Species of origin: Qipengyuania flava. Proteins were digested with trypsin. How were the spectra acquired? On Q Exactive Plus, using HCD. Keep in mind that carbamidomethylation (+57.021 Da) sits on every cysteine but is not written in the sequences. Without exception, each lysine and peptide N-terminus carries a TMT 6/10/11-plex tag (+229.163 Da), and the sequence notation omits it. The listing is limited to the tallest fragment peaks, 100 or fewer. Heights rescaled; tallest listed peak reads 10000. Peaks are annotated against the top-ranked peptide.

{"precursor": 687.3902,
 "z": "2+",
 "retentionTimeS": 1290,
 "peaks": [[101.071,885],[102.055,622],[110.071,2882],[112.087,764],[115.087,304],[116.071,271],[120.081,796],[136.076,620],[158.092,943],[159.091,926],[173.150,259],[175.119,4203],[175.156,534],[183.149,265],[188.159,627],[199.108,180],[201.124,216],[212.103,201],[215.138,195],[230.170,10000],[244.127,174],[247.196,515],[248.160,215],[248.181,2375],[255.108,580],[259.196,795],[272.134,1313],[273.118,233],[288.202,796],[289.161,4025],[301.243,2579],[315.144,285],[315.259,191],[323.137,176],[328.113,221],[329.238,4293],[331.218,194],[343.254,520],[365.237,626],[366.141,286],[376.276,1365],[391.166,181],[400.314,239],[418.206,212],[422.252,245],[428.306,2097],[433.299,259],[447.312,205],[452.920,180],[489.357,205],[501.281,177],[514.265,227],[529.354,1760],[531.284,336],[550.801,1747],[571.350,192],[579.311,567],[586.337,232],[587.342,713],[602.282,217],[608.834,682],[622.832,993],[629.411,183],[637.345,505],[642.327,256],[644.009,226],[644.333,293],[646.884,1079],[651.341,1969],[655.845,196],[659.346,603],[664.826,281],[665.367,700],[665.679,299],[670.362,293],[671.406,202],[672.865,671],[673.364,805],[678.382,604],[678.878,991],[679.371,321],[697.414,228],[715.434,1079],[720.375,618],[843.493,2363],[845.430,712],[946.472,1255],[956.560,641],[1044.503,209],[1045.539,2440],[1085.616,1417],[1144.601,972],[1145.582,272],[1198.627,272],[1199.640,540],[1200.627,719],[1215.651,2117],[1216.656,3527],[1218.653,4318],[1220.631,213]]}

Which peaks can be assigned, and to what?
m/z 175.12: y1
m/z 289.16: y2
m/z 418.21: y3
m/z 531.28: y4
m/z 659.35: y5
m/z 845.43: y6
m/z 946.47: y7
m/z 1045.54: y8
m/z 329.24: b1
m/z 428.31: b2
m/z 529.35: b3
m/z 715.43: b4
m/z 843.49: b5
m/z 1085.62: b7
m/z 158.09: y1-NH3
m/z 272.13: y2-NH3
m/z 514.27: y4-NH3
m/z 642.33: y5-NH3
m/z 301.24: a1
m/z 400.31: a2
m/z 678.38: precursor-H2O^2
m/z 678.88: precursor-NH3^2
m/z 101.07: imm. Q
m/z 102.06: imm. E
m/z 112.09: imm. R-NH3
m/z 159.09: imm. W
m/z 230.17: tag ion

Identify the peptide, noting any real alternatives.
VVTWQLENR
Chance of being right: 99%
Close rivals: none close

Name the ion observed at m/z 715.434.
At m/z 715.434: b4, corresponding to the first 4 residues (VVTW), charge 1+.

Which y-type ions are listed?
y1, y2, y3, y4, y5, y6, y7 and y8.

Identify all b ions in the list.
b1, b2, b3, b4, b5 and b7.

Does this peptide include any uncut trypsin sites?
It has none.